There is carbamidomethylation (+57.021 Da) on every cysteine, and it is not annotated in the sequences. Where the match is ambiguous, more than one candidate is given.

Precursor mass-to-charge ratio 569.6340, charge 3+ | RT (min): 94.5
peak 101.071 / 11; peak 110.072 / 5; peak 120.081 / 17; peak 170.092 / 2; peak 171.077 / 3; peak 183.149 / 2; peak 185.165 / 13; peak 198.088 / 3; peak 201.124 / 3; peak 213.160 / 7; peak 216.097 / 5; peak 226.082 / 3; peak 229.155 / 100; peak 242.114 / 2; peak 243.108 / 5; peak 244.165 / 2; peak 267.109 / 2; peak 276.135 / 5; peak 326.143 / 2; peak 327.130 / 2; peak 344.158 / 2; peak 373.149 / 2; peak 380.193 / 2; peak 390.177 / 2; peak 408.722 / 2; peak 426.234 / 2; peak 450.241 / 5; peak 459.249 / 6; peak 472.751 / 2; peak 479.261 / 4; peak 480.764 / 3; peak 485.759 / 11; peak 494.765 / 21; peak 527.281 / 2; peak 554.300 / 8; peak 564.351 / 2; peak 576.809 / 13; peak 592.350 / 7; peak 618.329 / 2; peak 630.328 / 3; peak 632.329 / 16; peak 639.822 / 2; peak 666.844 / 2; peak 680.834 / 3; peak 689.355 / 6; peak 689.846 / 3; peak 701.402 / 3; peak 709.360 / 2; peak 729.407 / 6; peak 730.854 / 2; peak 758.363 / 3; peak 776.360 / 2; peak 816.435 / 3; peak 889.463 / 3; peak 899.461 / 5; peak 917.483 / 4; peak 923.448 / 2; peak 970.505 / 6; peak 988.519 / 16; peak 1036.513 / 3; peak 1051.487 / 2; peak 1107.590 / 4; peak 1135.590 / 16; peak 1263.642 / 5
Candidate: VLEHLHSTAFQNTPL (0.99)
Mods: none | Chemical formula: C77H119N21O23 | Theoretical neutral mass: 1705.8788 Da | Precursor mass error: +0.8 ppm | Share of listed intensity explained: 81% | Bond coverage: 11 of 14 | Observed mass: 1705.880 Da | Peptide ends: one end was not made by the enzyme
Ions assigned:
peak 101.071 / 11 imm(Q); peak 110.072 / 5 imm(H); peak 120.081 / 17 imm(F); peak 170.092 / 2 n/a; peak 171.077 / 3 n/a; peak 183.149 / 2 n/a; peak 185.165 / 13 a2+; peak 198.088 / 3 int NT-H2O; peak 201.124 / 3 n/a; peak 213.160 / 7 b2+; peak 216.097 / 5 int NT; peak 226.082 / 3 n/a; peak 229.155 / 100 y2+; peak 242.114 / 2 n/a; peak 243.108 / 5 int QN; peak 244.165 / 2 n/a; peak 267.109 / 2 int EH; peak 276.135 / 5 int FQ; peak 326.143 / 2 int HST; peak 327.130 / 2 n/a; peak 344.158 / 2 int QNT; peak 373.149 / 2 n/a; peak 380.193 / 2 int LEH; peak 390.177 / 2 int FQN; peak 408.722 / 2 b7++; peak 426.234 / 2 y4-H2O+; peak 450.241 / 5 b8-H2O++; peak 459.249 / 6 b8++; peak 472.751 / 2 n/a; peak 479.261 / 4 b4+; peak 480.764 / 3 n/a; peak 485.759 / 11 b9-H2O++; peak 494.765 / 21 b9++; peak 527.281 / 2 n/a; peak 554.300 / 8 y5-H2O+; peak 564.351 / 2 a5+; peak 576.809 / 13 n/a; peak 592.350 / 7 b5+; peak 618.329 / 2 n/a; peak 630.328 / 3 n/a; peak 632.329 / 16 b11++; peak 639.822 / 2 n/a; peak 666.844 / 2 n/a; peak 680.834 / 3 b12-NH3++; peak 689.355 / 6 b12++; peak 689.846 / 3 n/a; peak 701.402 / 3 n/a; peak 709.360 / 2 n/a; peak 729.407 / 6 b6+; peak 730.854 / 2 n/a; peak 758.363 / 3 n/a; peak 776.360 / 2 n/a; peak 816.435 / 3 b7+; peak 889.463 / 3 n/a; peak 899.461 / 5 n/a; peak 917.483 / 4 b8+; peak 923.448 / 2 n/a; peak 970.505 / 6 b9-H2O+; peak 988.519 / 16 b9+; peak 1036.513 / 3 n/a; peak 1051.487 / 2 n/a; peak 1107.590 / 4 a10+; peak 1135.590 / 16 b10+; peak 1263.642 / 5 b11+

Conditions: The sample was obtained from Saccharomyces cerevisiae. Conditions of this sample: material: mitochondria. Digest: trypsin. Which instrument? Orbitrap Exploris 480.